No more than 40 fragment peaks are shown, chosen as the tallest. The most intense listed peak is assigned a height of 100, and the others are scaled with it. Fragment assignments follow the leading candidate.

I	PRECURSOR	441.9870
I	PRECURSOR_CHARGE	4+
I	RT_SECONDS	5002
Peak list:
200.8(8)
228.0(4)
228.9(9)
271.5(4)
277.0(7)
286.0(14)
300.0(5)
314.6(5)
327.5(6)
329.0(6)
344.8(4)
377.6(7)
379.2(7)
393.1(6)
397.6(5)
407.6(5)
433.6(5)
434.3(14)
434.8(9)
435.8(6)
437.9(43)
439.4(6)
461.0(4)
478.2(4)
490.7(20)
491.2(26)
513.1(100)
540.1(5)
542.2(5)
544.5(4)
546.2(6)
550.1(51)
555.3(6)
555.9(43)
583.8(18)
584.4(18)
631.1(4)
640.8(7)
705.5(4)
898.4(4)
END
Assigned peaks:
* 542.2 = y4
* 434.3 = y7^2 +LIV
* 491.2 = y8^2 +L
* 555.3 = y9^2 +E
* 583.8 = y10^2 +G
* 513.1 = y13^3 +KEI
* 228.9 = b2 +VE
* 898.4 = b8
* 550.1 = y14-H2O^3
* 437.9 = precursor-H2O^4
ID: VEKEIGELLIVHEKE (prob. 99%)
PTMs: none
Chemical formula: C79H133N19O26
Monoisotopic mass: 1763.9669 Da
Intensity explained: 54%
From protein: Pal: predicted phenylalanine ammonia-lyase (pal, K0N7R8)
Taxon: Desulfobacula toluolica
Observed mass: 1763.919 Da

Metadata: The origin of the sample is Desulfobacula toluolica Tol2. Cell pellets lysed in urea/thiourea buffer, reduced, alkylated, trypsin digested in solution; 1 µg peptides separated by nanoLC (25 cm C18, 240-min gradient) and analysed on an amaZon speed ETD ion trap, positive mode, top-20 MS/MS. Recorded for this sample: strain: Tol2; material: cells. Protein cleavage by trypsin. Instrument used: Bruker Daltonics amaZon series. Expect fragment mass errors of up to 0.5 m/z.